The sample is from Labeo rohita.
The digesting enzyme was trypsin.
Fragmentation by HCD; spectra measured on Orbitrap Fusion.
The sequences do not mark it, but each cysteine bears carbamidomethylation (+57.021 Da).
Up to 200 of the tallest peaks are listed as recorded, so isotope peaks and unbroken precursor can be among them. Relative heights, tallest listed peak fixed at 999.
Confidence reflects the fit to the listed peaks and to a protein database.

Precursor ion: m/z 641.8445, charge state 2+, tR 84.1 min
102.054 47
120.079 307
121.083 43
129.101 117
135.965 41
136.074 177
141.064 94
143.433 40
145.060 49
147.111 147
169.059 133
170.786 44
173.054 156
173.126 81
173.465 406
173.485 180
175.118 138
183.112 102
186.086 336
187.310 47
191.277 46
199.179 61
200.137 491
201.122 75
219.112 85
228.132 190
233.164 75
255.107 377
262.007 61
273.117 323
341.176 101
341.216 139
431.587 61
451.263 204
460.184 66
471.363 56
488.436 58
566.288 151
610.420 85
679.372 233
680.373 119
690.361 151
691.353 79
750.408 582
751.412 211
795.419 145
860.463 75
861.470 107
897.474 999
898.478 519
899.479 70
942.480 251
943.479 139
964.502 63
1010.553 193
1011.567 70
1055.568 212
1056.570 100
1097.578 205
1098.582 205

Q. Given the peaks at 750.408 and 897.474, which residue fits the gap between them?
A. The peaks are 147.066 apart, matching phenylalanine (F) with residue mass 147.068.

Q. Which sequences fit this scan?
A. {"ANSLFALDLYR": "99%"}

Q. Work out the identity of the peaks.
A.
| m/z | ion |
|---|---|
| 120.079 | Imm-F |
| 121.083 | Imm-F isotope |
| 136.074 | Imm-Y |
| 169.059 | b2-NH3 |
| 173.126 | int(SL-CO) |
| 175.118 | y1 |
| 183.112 | int(SL-H2O) |
| 186.086 | b2 |
| 201.122 | int(SL) |
| 219.112 | int(FA) |
| 255.107 | b3-H2O |
| 273.117 | b3 |
| 451.263 | y3 |
| 566.288 | y4 |
| 679.372 | y5 |
| 680.373 | y5 isotope |
| 750.408 | y6 |
| 751.412 | y6 isotope |
| 897.474 | y7 |
| 898.478 | y7 isotope |
| 899.479 | y7 2nd isotope |
| 1010.553 | y8 |